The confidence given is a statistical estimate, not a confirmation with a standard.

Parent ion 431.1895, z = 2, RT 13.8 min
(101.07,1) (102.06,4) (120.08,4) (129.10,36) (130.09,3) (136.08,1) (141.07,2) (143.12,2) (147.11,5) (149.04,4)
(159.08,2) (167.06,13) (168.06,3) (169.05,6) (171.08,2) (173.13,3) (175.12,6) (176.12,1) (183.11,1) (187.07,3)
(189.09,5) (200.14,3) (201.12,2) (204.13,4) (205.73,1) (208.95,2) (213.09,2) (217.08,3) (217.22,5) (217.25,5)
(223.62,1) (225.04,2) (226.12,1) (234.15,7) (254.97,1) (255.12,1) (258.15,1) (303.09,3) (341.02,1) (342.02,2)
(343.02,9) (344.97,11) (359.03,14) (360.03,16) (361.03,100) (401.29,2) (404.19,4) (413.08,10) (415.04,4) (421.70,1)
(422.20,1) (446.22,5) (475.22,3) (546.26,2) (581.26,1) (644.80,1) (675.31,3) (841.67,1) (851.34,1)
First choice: GEEAAGGDR (probable)
Modifications: none
Calculated monoisotopic mass: 860.3624 Da
Error: +2.3 ppm
Bond coverage: 5 of 8
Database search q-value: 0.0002
Ion assignments:
(101.07,1) [?] (102.06,4) [E immonium] (120.08,4) [?] (129.10,36) [?] (130.09,3) [?] (136.08,1) [?] (141.07,2) [?] (143.12,2) [?] (147.11,5) [?] (149.04,4) [?]
(159.08,2) [a2] (167.06,13) [?] (168.06,3) [?] (169.05,6) [?] (171.08,2) [?] (173.13,3) [?] (175.12,6) [y1] (176.12,1) [?] (183.11,1) [?] (187.07,3) [b2]
(189.09,5) [?] (200.14,3) [?] (201.12,2) [?] (204.13,4) [?] (205.73,1) [?] (208.95,2) [?] (213.09,2) [?] (217.08,3) [?] (217.22,5) [?] (217.25,5) [?]
(223.62,1) [?] (225.04,2) [?] (226.12,1) [?] (234.15,7) [?] (254.97,1) [?] (255.12,1) [?] (258.15,1) [?] (303.09,3) [?] (341.02,1) [?] (342.02,2) [?]
(343.02,9) [?] (344.97,11) [?] (359.03,14) [?] (360.03,16) [?] (361.03,100) [?] (401.29,2) [?] (404.19,4) [y4] (413.08,10) [?] (415.04,4) [?] (421.70,1) [?]
(422.20,1) [?] (446.22,5) [?] (475.22,3) [y5] (546.26,2) [y6] (581.26,1) [?] (644.80,1) [?] (675.31,3) [y7] (841.67,1) [?] (851.34,1) [?]

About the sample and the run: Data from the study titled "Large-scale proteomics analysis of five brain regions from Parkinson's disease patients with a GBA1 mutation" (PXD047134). The sample originates from Homo sapiens. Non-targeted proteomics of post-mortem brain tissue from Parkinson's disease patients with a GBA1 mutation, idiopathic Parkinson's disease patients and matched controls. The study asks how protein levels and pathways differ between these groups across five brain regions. Recorded for this sample: material: brain tissue; clinical group: idiopathic Parkinson's disease. The proteins had been digested by trypsin. Peptides were fragmented with HCD and the spectra were recorded on Q Exactive HF.